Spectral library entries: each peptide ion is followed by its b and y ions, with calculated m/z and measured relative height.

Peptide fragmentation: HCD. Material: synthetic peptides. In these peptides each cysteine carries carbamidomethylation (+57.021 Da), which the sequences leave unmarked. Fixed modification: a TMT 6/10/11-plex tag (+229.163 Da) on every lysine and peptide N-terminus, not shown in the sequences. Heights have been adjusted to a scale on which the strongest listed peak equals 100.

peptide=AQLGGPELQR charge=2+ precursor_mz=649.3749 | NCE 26
175.119 85 y1
301.207 51 b1
303.178 13 y2
416.262 59 y3
429.266 46 b2
542.350 46 b3
599.371 27 b4
642.357 15 y5
656.393 38 b5
699.378 22 y6
756.400 65 y7
869.484 36 y8
882.488 100 b7
995.572 43 b8
997.543 56 y9
1123.631 60 b9

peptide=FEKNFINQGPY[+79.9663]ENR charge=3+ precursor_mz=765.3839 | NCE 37
175.119 53 y1
289.162 59 y2
377.239 18 b1
379.647 9 y5^2
408.158 3 y6^2
418.204 7 y3
432.273 13 b3^2
489.295 53 b4^2
506.281 21 b2
562.829 100 b5^2
619.371 56 b6^2
661.234 3 y4
676.392 59 b7^2
740.422 33 b8^2
758.287 20 y5
768.932 31 b9^2
815.308 46 y6
863.539 2 b3
894.935 4 y12^2
938.974 1 b11^2
1003.495 5 b12^2
1057.410 19 y8
1060.516 13 b13^2
1124.651 5 b5
1170.494 7 y9
1237.734 3 b6
1317.562 3 y10
1351.777 4 b7
1431.605 2 y11
1479.836 1 b8

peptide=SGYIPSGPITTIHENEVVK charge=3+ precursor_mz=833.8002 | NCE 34
317.202 4 b1
374.224 4 b2
376.276 26 y1
475.344 28 y2
537.287 21 b3
542.303 42 y7^2
574.413 18 y3
598.845 3 y8^2
649.369 10 y9^2
650.371 74 b4
699.893 9 y10^2
703.455 10 y4
777.430 17 b13^2
817.498 37 y5
833.472 88 y13^2
834.456 100 b6
841.951 15 b14^2
891.477 28 b7
898.973 6 b15^2
925.515 15 y15^2
946.541 40 y6
963.494 14 b16^2
1013.028 3 b17^2
1062.562 4 b18^2
1083.600 37 y7
1101.614 10 b9
1196.684 6 y8
1202.662 4 b10
1297.731 5 y9
1303.710 8 b11
1398.779 8 y10
1416.794 9 b12